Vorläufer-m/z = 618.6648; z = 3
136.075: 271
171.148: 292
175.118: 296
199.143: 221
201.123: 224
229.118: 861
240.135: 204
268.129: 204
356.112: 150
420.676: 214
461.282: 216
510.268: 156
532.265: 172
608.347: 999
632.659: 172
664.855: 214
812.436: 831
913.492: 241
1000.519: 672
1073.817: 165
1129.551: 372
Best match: QGVEIVVESTGFFTK(+57.02)R
Certainty: tentative, 40%
Lower-ranked matches: something else (tentative, 60%)
Observed mass: 1852.973 Da
Interpreted peaks:
136.075: 271 = n/a
171.148: 292 = internal-VV-CO
175.118: 296 = y_1
199.143: 221 = internal-VV
201.123: 224 = internal-VE-CO
229.118: 861 = internal-VE
240.135: 204 = n/a
268.129: 204 = b_3-NH3
356.112: 150 = n/a
420.676: 214 = n/a
461.282: 216 = y_3
510.268: 156 = n/a
532.265: 172 = n/a
608.347: 999 = y_4
632.659: 172 = n/a
664.855: 214 = n/a
812.436: 831 = y_6
913.492: 241 = y_7
1000.519: 672 = y_8
1073.817: 165 = n/a
1129.551: 372 = y_9

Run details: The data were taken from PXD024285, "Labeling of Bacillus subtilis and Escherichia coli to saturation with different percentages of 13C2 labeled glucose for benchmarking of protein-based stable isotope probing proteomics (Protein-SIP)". Species listed for the study: Escherichia coli and Bacillus subtilis subsp. subtilis 6051-HGW. Sample conditions: strain: ATCC 6051; material: cells; medium: Bacillus minimal medium with glucose; treatment: glucose-2-13C labeling; dose: 0% 13C2 glucose (natural abundance). The enzyme used for digestion was trypsin. Peptides were fragmented with HCD and the spectra were recorded on Q Exactive Plus.